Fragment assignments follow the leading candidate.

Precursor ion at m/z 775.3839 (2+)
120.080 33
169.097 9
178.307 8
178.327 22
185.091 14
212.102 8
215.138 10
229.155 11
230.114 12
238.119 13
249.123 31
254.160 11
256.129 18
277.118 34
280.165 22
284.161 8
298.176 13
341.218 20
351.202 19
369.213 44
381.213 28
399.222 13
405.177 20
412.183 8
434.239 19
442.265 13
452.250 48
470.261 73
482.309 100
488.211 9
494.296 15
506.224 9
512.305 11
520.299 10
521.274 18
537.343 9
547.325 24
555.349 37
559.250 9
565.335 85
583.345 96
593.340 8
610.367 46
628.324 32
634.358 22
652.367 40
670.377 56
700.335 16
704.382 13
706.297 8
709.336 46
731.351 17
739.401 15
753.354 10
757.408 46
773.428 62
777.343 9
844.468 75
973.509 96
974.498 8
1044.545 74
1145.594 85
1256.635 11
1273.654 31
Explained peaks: 229.155 -> y2, 482.309 -> y4, 610.367 -> y5, 773.428 -> y6, 844.468 -> y7, 973.509 -> y8, 1044.545 -> y9, 1145.594 -> y10, 1273.654 -> y11, 277.118 -> b2, 405.177 -> b3, 506.224 -> b4, 777.343 -> b7, 593.340 -> y5-NH3, 1256.635 -> y11-NH3, 628.324 -> y11-H2O²⁺, 488.211 -> b4-H2O, 559.250 -> b5-H2O, 249.123 -> a2, 212.102 -> int QT-H2O, 230.114 -> int QT, 254.160 -> int PR, 120.080 -> immonium F
Candidate: FEQTAEAYQPRPL (confidence 99%)
PTMs: none | Elemental formula: C70H104N18O22 | Monoisotopic mass: 1548.7573 Da | Matched intensity: 44% | Precursor neutral mass: 1548.753 Da | Specificity: one end was not made by the enzyme | Residues whose order the peaks leave open: F1-E2, P10-R11, P12-L13

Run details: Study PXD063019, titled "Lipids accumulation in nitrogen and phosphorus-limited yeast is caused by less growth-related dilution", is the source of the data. The study's record names Yarrowia lipolytica and Rhodotorula toruloides. Sample conditions: strain: IFO0880; material: cells; method: label-free data-dependent acquisition, Orbitrap Fusion Lumos. enzyme=trypsin. Which fragmentation method? HCD.